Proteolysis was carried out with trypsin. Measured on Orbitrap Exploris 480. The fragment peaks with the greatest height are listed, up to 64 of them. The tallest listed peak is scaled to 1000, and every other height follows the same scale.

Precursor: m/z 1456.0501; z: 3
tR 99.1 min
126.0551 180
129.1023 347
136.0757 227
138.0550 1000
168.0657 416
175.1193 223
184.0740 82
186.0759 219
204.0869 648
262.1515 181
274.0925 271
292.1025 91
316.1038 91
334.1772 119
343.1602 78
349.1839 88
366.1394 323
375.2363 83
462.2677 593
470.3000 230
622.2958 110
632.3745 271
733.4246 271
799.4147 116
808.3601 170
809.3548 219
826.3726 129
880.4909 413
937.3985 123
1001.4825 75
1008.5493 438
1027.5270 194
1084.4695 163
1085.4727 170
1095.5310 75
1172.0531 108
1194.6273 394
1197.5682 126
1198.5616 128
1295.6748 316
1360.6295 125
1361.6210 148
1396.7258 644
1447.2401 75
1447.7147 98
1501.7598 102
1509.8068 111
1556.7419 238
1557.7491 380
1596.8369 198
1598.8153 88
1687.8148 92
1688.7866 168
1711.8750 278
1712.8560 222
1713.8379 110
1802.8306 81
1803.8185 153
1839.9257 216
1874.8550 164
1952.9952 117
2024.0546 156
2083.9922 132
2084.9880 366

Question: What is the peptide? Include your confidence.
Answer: DIKLPAC(cam)QTPNC(cam)DTTSVVENVALQDSITTWQFTGISLSR (confidence 0.99)

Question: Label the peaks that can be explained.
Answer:
175.1193 → y(1)
262.1515 → y(2)
375.2363 → y(3)
462.2677 → y(4)
632.3745 → y(6)
733.4246 → y(7)
880.4909 → y(8)
1008.5493 → y(9)
1194.6273 → y(10)
1295.6748 → y(11)
1396.7258 → y(12)
1509.8068 → y(13)
1596.8369 → y(14)
1711.8750 → y(15)
1839.9257 → y(16)
1952.9952 → y(17)
2024.0546 → y(18)
470.3000 → b(4)
1027.5270 → b(9)
1172.0531 → b(21)^2
1198.5616 → b(22)-H2O^2
343.1602 → int(VEN)

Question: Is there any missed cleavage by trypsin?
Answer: The enzyme failed to cut after K3, giving a count of 1.

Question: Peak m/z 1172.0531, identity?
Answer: It is b(21)^2 at m/z 1172.0531: the first 21 residues (DIKLPACQTPNCDTTSVVENV), charge 2+.